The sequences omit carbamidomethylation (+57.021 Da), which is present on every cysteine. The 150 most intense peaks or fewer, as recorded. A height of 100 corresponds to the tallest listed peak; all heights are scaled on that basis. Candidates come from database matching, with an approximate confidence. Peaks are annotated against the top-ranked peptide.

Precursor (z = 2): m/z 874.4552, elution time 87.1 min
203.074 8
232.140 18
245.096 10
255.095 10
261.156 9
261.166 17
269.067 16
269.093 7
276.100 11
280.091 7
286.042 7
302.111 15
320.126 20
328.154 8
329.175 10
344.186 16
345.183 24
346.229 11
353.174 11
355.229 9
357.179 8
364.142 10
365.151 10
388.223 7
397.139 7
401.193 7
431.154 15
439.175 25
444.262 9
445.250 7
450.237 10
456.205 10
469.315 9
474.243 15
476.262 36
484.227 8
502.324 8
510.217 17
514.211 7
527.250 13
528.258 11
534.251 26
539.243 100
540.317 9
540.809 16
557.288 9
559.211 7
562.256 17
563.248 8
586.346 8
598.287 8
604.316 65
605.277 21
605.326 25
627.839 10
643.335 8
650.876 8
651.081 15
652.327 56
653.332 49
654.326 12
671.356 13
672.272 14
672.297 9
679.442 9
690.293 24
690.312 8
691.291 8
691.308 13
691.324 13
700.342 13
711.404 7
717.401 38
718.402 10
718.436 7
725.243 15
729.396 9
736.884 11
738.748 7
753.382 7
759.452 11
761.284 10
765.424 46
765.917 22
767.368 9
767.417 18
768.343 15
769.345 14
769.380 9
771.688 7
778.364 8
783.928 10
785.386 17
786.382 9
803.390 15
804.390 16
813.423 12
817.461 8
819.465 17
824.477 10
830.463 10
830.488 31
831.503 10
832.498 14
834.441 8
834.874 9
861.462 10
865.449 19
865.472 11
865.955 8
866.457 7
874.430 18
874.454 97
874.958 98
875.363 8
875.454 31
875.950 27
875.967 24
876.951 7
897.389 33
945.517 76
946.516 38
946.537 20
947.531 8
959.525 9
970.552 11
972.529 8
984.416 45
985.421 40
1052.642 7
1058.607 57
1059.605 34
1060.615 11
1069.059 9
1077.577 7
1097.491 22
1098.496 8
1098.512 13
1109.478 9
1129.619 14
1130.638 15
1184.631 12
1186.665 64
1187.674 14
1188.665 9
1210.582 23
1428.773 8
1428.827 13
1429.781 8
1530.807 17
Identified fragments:
ion	m/z
y2 +GR	232.14
y4 +ML	476.26
y5 +Q	604.32
y6 +L	717.40
y7 +I	830.49
y8 +D	945.52
y9 +L	1058.61
y10 +A	1129.62
y11 +G	1186.67
y13 +EL	1428.77
y14 2+ +T	765.42
b2 +W[Dioxidation]T	320.13
b4 +EL	562.26
b6 +GA	690.31
b7 +L	803.39
b2-H2O	302.11
b3-H2O	431.15
b6-H2O	672.30
b7-H2O	785.39
a4	534.25
prec-H2O 2+	865.45
prec 2+	874.45
y6 isotope	718.40
b7-H2O isotope	786.38
b7 isotope	804.39
prec-H2O 2+ isotope	865.96
prec-H2O 2+ 2nd isotope	866.46
prec 2+ isotope	874.96
prec 2+ 2nd isotope	875.45
prec 2+ 3rd isotope	875.95
y8 isotope	946.52
y9 isotope	1059.61
y9 2nd isotope	1060.62
y11 isotope	1187.67
y13 isotope	1429.78
Possible peptides:
#1 W[Dioxidation]TELGALDILQMLGR [0.90]
Molecular formula: C77H126N20O24S
Calculated monoisotopic mass: 1746.8975 Da
Mass error: -0.9 ppm
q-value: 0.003
Source protein: U5 small nuclear ribonucleoprotein 200 kDa helicase (SNRNP200, O75643)
Position in protein: 841-855
Taxon: Homo sapiens

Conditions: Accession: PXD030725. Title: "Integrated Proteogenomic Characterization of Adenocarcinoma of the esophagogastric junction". The biological source of the sample is Homo sapiens. Sample conditions: material: esophagogastric junction tissue. The protease here was trypsin. Instrument used: autoflex.